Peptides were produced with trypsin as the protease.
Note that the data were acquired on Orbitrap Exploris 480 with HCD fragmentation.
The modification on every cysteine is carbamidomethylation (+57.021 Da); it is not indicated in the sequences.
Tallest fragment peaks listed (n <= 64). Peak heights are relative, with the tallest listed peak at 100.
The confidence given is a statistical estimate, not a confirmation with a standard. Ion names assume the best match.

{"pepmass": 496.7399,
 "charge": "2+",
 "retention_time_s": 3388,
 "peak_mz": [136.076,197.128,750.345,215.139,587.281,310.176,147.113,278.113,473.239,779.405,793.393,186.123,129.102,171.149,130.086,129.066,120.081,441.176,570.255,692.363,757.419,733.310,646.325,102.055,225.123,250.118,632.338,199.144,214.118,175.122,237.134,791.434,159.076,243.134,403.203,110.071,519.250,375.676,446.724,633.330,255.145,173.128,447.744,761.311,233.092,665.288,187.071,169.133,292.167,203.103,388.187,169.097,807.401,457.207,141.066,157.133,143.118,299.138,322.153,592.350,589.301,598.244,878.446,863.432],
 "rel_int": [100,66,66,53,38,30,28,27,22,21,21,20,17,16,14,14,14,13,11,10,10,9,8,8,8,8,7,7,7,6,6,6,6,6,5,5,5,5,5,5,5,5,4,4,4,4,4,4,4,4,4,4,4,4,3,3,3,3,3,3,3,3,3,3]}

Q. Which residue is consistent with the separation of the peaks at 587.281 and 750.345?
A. They sit 163.064 apart, and that matches tyrosine (Y) (residue mass 163.063).

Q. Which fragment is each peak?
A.
- y1 +K, 147.113
- y2 +Y, 310.176
- y3 +Y, 473.239
- y4 +N, 587.281
- y5 +Y, 750.345
- y5++, 375.676
- y6 +I, 863.432
- b2 +EI, 243.134
- y1-H2O, 129.102
- y1-NH3, 130.086
- y2-H2O, 292.167
- y4-NH3, 570.255
- b2-H2O, 225.123
- b3-H2O, 388.187
- b5-H2O, 665.288
- a1, 102.055
- a2, 215.139
- internal YN-CO, 250.118
- internal YN, 278.113
- internal YNY, 441.176
- imm. Y, 136.076

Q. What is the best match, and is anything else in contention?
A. EIYNYYK 0.99
Probably co-isolated: VVFGSVGGGGR (2+, m/z 496.27): b2 199.144, y5 403.203, y7 589.301, y8 646.325, y9 793.393